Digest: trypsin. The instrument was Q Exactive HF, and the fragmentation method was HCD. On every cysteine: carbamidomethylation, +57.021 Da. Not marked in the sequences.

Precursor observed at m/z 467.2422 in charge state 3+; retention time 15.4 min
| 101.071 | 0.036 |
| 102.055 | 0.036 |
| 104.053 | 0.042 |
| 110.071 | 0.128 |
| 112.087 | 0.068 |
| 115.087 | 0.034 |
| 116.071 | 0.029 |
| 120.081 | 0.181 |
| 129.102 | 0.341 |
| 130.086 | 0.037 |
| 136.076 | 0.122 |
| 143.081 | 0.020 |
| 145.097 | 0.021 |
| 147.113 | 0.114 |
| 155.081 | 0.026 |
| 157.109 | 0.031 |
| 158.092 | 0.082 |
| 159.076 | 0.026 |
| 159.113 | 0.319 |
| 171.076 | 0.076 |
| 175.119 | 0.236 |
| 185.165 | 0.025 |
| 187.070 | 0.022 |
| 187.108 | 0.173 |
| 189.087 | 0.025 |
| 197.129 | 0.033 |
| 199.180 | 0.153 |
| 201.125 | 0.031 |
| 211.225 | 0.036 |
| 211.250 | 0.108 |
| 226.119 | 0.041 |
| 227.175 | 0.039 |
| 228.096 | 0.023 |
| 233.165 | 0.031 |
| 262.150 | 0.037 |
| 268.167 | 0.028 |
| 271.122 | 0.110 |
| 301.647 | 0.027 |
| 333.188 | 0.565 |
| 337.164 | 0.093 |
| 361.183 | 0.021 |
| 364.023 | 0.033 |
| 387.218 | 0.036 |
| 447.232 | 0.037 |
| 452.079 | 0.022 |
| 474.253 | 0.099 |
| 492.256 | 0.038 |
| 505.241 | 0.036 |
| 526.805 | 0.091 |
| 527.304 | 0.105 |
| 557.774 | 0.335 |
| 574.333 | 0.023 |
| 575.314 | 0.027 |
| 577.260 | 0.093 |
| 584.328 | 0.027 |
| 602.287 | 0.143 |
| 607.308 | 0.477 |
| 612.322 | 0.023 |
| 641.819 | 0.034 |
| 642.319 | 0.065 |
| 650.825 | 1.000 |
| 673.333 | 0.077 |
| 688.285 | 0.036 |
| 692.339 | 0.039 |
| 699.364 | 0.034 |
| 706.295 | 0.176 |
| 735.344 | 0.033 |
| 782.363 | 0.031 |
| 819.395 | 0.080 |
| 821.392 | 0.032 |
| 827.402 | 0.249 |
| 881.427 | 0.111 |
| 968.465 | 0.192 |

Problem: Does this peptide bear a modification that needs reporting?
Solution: Negative.

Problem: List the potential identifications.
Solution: {"VSVMRPQPGDTGR": 0.99}

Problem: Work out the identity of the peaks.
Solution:
y12^2 650.825
y3 333.188
y11^2 607.308
y10^2 557.774
a2 159.113
y8 827.402
y1 175.119
b2 187.108
y6 602.287
y1-17 158.092
R-17 immonium 112.087
y12-17^2 642.319
M immonium 104.053
internal PQ 226.119
y9^2 492.256
Q immonium 101.071
internal VMR 387.218
y5 505.241
y12-18^2 641.819
y1-18 157.109
b3-18 268.167
y6^2 301.647
internal TG 159.076
internal PG 155.081

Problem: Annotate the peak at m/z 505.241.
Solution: Peak m/z 505.241 -> y5: the last 5 residues (GDTGR), charge 1+.